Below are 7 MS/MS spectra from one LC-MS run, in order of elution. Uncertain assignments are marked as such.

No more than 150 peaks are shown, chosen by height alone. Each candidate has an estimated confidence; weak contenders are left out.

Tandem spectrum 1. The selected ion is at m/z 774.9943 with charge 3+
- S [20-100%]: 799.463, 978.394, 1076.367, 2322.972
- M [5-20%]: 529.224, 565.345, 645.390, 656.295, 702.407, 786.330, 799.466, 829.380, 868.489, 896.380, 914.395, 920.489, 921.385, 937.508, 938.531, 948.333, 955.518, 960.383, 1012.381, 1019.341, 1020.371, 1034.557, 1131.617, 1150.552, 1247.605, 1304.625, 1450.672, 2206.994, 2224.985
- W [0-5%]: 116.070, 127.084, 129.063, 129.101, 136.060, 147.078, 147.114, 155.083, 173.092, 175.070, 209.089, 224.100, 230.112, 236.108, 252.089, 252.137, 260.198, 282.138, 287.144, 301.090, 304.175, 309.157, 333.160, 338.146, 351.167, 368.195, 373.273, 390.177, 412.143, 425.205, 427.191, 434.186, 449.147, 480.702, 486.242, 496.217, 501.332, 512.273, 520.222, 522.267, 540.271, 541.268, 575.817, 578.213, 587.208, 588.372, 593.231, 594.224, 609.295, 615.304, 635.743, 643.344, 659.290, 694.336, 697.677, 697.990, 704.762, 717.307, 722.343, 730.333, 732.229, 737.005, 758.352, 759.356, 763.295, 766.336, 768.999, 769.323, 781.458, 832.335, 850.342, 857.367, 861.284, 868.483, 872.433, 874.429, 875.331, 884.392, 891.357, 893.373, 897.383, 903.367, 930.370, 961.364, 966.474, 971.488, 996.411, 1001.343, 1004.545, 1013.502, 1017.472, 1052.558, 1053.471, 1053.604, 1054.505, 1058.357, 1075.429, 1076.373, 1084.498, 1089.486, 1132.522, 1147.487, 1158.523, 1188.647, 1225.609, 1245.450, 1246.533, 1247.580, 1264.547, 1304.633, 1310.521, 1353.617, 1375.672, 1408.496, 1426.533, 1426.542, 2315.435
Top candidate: SS[Phospho]SSM[Oxidation]RESAGPPSS[Phospho]PGGSGALLK - 0.35; alternatively S[Phospho]SSSM[Oxidation]RESAGPPSS[Phospho]PGGSGALLK - 0.25; alternatively SSS[Phospho]SM[Oxidation]RESAGPPSS[Phospho]PGGSGALLK - 0.20; alternatively SSSS[Phospho]M[Oxidation]RESAGPPSS[Phospho]PGGSGALLK - 0.15
The doubt is over which residue is modified.
Matched peaks for the leading candidate: 147.114 y1 +K, 260.198 y2 +L, 501.332 y5 +GAL, 588.372 y6 +S, 645.390 y7 +G, 702.407 y8 +G, 799.466 y9 +P, 966.474 y10 +S[Phospho], 1150.552 y12 +PS, 1247.605 y13 +P, 1304.625 y14 +G, 1375.672 y15 +A, 874.429 y18++ +RES, 732.229 b6, 861.284 b7 +E, 1019.341 b9 +SA, 1076.373 b10 +G, 587.208 b11++ +P, 635.743 b12++ +P, 129.101 y1-H2O, 781.458 y9-H2O, 868.489 y10-H3PO4, 955.518 y11-H3PO4, 1052.558 y12-H3PO4, 1132.522 y12-H2O, 615.304 y13-H2O++, 763.295 b7-H3PO4, 850.342 b8-H3PO4, 921.385 b9-H3PO4, 1001.343 b9-H2O, 978.394 b10-H3PO4, 1012.381 b10-CH4SO, 1058.357 b10-H2O, 1075.429 b11-H3PO4, 578.213 b11-H2O++, 1426.542 b14-H3PO4, 891.357 b19-H3PO4++, 768.999 precursor-H2O+++, 769.323 precursor-NH3+++, 2322.972 precursor, 427.191 PGGSGA internal, 449.147 PPSS[Phospho] internal, 520.222 SM[Oxidation]RE internal

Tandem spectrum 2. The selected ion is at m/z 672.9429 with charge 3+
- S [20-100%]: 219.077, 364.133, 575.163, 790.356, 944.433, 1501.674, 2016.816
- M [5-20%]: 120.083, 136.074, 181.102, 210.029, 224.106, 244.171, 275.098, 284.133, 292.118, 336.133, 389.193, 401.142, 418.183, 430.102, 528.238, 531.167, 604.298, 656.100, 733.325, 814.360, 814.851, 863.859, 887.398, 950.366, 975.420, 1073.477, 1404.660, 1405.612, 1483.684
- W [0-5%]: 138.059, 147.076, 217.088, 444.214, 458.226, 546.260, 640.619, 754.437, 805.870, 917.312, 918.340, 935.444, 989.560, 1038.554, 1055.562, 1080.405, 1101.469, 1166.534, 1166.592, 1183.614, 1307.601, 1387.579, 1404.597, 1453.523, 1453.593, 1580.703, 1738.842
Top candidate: YQGS[Phospho]PPSFEGPGEYHER - 0.95
Theoretical neutral mass: 2015.8051 Da
Bond coverage: 7 of 16
Matched peaks: 733.325 y5, 790.356 y6 +G, 887.398 y7 +P, 444.214 y7++, 944.433 y8 +G, 1073.477 y9 +E, 1404.597 y12 +PSF, 1501.674 y13 +P, 528.238 y9-H2O++, 1387.579 y12-NH3, 1483.684 y13-H2O, 814.360 y15-H3PO4++, 275.098 b2-NH3, 975.420 b9-H3PO4, 2016.816 precursor, 120.083 imm. F, 136.074 imm. Y

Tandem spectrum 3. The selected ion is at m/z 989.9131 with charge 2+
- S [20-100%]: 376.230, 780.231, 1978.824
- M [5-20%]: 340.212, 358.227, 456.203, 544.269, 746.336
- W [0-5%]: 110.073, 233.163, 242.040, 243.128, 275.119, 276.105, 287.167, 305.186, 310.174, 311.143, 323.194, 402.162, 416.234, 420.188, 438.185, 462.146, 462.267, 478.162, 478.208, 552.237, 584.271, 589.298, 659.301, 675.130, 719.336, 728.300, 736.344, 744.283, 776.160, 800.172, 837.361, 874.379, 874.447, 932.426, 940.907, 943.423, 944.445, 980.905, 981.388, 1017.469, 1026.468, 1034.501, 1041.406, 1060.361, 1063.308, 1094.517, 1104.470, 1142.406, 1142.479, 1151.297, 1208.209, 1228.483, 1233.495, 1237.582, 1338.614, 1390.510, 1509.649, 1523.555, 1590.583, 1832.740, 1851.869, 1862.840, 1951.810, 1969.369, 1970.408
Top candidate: FLEAQM[Oxidation]TTS[Phospho]GASDSFYK - 0.80; alternatively something unlisted - 0.20
Matched peaks: 310.174 y2 +YK, 544.269 y4 +SF, 659.301 y5 +D, 746.336 y6 +S, 874.379 y8 +GA, 1041.406 y9 +S[Phospho], 1390.510 y12 +M[Oxidation]TT, 589.298 b5, 736.344 b6 +M[Oxidation], 1233.495 b11, 1832.740 b16, 943.423 y9-H3PO4, 233.163 a2, 940.907 precursor-H3PO4++, 980.905 precursor-H2O++, 981.388 precursor-NH3++, 1978.824 precursor

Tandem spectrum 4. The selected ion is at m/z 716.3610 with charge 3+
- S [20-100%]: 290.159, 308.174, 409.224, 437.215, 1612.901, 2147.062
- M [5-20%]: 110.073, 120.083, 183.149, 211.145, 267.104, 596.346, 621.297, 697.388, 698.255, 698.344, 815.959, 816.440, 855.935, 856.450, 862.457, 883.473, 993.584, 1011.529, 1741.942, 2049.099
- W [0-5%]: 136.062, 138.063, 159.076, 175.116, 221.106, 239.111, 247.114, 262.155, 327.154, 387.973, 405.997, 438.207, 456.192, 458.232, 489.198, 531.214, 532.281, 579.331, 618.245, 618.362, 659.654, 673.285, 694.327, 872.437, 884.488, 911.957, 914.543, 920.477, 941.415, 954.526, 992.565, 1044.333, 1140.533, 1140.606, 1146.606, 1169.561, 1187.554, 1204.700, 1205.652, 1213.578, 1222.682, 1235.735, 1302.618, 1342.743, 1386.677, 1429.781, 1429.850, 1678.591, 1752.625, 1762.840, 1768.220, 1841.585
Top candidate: GLHEPLLGSSLVRS[Phospho]PDFSR - 0.75; alternatively GLHEPLLGS[Phospho]SLVRSPDFSR - 0.10; alternatively GLHEPLLGSS[Phospho]LVRSPDFSR - 0.05
The doubt is over which residue is modified.
Matched peaks for the leading candidate: 175.116 y1 +R, 262.155 y2 +S, 409.224 y3 +F, 621.297 y5 +PD, 694.327 y12++, 855.935 y15++ +PLL, 308.174 b3 +GLH, 437.215 b4 +E, 1612.901 y15-H3PO4, 1741.942 y16-H3PO4, 911.957 y16-NH3++, 290.159 b3-H2O, 1342.743 b13-NH3, 2147.062 precursor, 110.073 imm. H, 120.083 imm. F

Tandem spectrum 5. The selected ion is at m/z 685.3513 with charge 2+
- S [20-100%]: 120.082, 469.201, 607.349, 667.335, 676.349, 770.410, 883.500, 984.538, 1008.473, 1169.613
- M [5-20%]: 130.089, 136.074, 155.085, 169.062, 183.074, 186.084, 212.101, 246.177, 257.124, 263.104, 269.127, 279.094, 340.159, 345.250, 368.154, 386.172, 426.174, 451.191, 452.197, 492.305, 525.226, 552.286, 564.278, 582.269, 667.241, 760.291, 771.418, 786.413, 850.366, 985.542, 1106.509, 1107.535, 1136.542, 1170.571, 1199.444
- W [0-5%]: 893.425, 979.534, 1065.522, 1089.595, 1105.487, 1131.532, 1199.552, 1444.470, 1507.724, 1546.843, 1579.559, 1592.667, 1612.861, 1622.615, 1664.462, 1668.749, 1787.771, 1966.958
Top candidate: EAGQTIYDFVVK - 0.99
Theoretical neutral mass: 1368.6925 Da
Bond coverage: 7 of 11
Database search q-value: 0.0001
Matched peaks: 246.177 y2 +VK, 345.250 y3 +V, 607.349 y5 +DF, 770.410 y6 +Y, 883.500 y7 +I, 984.538 y8 +T, 1169.613 y10 +GQ, 386.172 b4, 130.089 y1-NH3, 183.074 b2-H2O, 368.154 b4-H2O, 469.201 b5-H2O, 1106.509 b10-H2O, 676.349 precursor-H2O++, 257.124 AGQ internal, 263.104 DF internal, 120.082 imm. F, 136.074 imm. Y, 771.418 y6 isotope, 985.542 y8 isotope

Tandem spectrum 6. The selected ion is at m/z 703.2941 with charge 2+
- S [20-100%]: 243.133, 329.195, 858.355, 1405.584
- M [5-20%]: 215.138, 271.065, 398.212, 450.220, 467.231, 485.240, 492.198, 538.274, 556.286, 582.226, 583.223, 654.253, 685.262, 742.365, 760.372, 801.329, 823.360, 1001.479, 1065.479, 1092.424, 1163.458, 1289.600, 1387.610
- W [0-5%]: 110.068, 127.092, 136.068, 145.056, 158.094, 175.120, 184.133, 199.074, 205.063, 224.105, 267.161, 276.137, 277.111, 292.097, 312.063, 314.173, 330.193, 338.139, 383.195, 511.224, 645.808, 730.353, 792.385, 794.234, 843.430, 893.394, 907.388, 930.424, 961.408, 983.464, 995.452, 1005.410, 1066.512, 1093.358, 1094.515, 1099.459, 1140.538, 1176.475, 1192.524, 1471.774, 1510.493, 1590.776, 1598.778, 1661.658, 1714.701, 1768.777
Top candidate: LEASM[Oxidation]GFASS[Phospho]PGR - 0.98
Theoretical neutral mass: 1404.5745 Da
Bond coverage: 8 of 12
Matched peaks: 175.120 y1 +R, 329.195 y3 +PG, 583.223 y5 +SS[Phospho], 654.253 y6 +A, 801.329 y7 +F, 858.355 y8 +G, 1092.424 y10 +SM[Oxidation], 1163.458 y11 +A, 582.226 y11++, 243.133 b2 +LE, 314.173 b3 +A, 823.360 b8, 158.094 y1-NH3, 398.212 y4-H3PO4, 485.240 y5-H3PO4, 556.286 y6-H3PO4, 760.372 y8-H3PO4, 1065.479 y11-H3PO4, 1099.459 y11-CH4SO, 383.195 b4-H2O, 215.138 a2, 1405.584 precursor, 205.063 M[Oxidation]G internal, 276.137 GFA internal, 292.097 SM[Oxidation]G internal

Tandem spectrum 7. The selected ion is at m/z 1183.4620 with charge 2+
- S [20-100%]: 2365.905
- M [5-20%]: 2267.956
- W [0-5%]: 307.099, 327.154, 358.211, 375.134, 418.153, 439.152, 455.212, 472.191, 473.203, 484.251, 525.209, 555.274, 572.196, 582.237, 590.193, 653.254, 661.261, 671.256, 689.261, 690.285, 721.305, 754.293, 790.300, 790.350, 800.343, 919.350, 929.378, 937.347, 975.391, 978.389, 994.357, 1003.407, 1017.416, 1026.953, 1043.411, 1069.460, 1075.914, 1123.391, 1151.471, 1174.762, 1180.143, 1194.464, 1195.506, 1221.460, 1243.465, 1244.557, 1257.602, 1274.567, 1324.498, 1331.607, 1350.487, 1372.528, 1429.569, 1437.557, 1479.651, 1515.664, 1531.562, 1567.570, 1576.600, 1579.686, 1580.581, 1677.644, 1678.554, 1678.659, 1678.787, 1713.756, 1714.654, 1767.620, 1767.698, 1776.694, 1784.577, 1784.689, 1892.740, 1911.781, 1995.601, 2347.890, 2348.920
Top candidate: SESGGGDVTM[Oxidation]GEAENEFAGS[Phospho]PNK - 0.90
Theoretical neutral mass: 2364.9053 Da
Bond coverage: 15 of 22
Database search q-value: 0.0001
Matched peaks: 358.211 y3 +PNK, 525.209 y4 +S[Phospho], 582.237 y5 +G, 653.254 y6 +A, 800.343 y7 +F, 929.378 y8 +E, 1043.411 y9 +N, 1372.528 y12 +EAE, 1429.569 y13 +G, 1576.600 y14 +M[Oxidation], 1677.644 y15 +T, 1776.694 y16 +V, 1003.407 y19++ +GGD, 418.153 b5, 689.261 b8 +GDV, 937.347 b10 +TM[Oxidation], 1194.464 b13 +GEA, 1437.557 b15 +EN, 1784.689 b18 +EFA, 484.251 y5-H3PO4, 1274.567 y12-H3PO4, 1331.607 y13-H3PO4, 1579.686 y15-H3PO4, 790.350 y15-H3PO4++, 572.196 b7-H2O, 671.256 b8-H2O, 919.350 b10-H2O, 1767.698 b18-NH3, 2365.905 precursor, 1678.659 y15 isotope

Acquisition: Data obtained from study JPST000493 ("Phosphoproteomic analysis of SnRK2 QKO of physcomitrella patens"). Conditions of this sample: organism: Physcomitrella patens. The protease used was trypsin. Spectrometer: TripleTOF 5600.